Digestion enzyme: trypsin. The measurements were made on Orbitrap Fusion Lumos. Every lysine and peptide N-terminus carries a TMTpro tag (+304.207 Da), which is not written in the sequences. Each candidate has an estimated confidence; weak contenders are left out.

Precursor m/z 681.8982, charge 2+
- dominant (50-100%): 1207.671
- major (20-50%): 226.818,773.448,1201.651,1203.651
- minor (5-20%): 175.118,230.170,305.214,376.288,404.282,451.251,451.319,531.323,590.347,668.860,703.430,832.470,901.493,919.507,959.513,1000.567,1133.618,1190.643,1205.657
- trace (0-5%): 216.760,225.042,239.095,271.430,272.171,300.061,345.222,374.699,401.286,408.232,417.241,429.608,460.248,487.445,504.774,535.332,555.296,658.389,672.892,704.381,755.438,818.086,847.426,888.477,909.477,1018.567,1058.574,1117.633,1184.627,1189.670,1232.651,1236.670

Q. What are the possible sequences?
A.
1) VADIESVVAR, 99%

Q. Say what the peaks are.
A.
175.118	y1
305.214	whole tag
345.222	y3
376.288	a1
404.282	b1
531.323	y5
590.347	b3
672.892	p-H2O++
703.430	b4
755.438	y7-H2O
773.448	y7
832.470	b5
888.477	y8
901.493	b6-H2O
919.507	b6
959.513	y9
1000.567	b7-H2O
1018.567	b7
1117.633	b8

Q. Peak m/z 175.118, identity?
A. m/z 175.118 is assigned as y1, that is, the last residue (R), charge 1+.

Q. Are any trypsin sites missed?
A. Zero.